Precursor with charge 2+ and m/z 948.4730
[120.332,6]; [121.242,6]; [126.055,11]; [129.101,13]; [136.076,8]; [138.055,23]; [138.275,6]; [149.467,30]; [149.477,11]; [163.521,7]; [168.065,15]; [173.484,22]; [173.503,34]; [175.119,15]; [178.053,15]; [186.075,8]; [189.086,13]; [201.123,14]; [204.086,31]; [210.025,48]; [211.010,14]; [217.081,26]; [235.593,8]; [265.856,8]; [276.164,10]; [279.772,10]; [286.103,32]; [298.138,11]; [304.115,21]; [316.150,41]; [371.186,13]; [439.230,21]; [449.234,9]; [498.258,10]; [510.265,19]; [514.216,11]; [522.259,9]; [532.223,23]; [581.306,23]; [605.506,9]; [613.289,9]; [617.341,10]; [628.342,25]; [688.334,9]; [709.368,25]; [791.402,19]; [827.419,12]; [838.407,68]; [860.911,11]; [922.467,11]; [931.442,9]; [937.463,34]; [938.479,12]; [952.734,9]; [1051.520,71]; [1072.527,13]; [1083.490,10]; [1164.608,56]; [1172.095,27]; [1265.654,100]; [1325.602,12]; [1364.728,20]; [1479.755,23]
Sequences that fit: {"SESIDVTLNVEQAAYTR": "99%"}
Mods: none
Molecular formula: C80H130N22O31
Calculated mass: 1894.9272 Da
Bond coverage: 15 of 16
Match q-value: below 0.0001
From protein: Unconventional myosin-If (Myo1f, P70248)
Location: 334-350
Measured neutral mass: 1894.931 Da
Ions assigned: 136.076 -> imm(Y), 175.119 -> y1, 189.086 -> a2, 201.123 -> internal SI, 217.081 -> b2, 276.164 -> y2, 286.103 -> b3-H2O, 298.138 -> internal SID-H2O, 304.115 -> b3, 316.150 -> internal SID, 439.230 -> y3, 510.265 -> y4, 514.216 -> b5-H2O, 532.223 -> b5, 581.306 -> y5, 613.289 -> b6-H2O, 709.368 -> y6, 827.419 -> b8-H2O, 838.407 -> y7, 937.463 -> y8, 1051.520 -> y9, 1164.608 -> y10, 1265.654 -> y11, 1364.728 -> y12, 1479.755 -> y13

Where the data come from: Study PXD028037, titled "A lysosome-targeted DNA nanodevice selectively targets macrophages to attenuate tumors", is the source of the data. Source organism: Mus musculus. The protease used was trypsin. Instrument and fragmentation method: Orbitrap Fusion Lumos, HCD.